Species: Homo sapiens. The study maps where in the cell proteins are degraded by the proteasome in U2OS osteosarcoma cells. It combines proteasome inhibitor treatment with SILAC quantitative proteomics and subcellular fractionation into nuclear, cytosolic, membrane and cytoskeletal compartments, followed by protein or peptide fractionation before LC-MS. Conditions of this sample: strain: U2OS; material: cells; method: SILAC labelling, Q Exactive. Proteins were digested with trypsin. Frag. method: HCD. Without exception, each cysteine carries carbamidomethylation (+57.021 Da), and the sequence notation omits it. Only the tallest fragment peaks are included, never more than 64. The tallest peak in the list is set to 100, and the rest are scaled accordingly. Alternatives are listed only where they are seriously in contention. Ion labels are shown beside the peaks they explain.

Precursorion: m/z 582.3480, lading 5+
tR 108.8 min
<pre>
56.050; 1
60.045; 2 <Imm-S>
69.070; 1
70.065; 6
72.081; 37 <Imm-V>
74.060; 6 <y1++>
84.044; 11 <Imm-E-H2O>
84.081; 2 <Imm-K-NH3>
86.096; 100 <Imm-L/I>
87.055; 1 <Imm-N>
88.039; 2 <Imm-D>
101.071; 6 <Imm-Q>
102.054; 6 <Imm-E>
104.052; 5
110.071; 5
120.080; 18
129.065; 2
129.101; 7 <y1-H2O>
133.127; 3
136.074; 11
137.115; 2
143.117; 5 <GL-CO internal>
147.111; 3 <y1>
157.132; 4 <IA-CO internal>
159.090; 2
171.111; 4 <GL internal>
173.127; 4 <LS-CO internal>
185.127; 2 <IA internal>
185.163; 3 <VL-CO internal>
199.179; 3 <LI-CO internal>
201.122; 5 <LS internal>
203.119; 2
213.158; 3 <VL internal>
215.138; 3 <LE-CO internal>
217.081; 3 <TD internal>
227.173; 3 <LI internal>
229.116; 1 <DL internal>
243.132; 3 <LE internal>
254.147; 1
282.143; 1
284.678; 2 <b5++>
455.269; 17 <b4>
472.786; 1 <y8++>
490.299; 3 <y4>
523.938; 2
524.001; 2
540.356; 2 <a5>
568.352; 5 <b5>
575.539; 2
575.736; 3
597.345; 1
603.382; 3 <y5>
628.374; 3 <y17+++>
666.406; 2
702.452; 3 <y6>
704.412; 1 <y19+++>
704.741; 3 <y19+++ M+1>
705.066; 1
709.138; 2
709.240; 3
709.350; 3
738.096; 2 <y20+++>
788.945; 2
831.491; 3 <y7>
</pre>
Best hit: RIANLQTDLSDGLRLIALLEVLSQKK
ID confidence: highly likely, 90%
Could also be: nothing close
Mods: none
Molecular formula: C128H227N37O39
Precursor error: +4.1 ppm
Matched intensity: 77%
From protein: Filamin-A (FLNA, P21333)
Residues: 63-88
Species: Homo sapiens
Observed mass: 2906.704 Da
Residues whose order the peaks leave open: R1-N4, D8-L9, S10-L18, S23-K25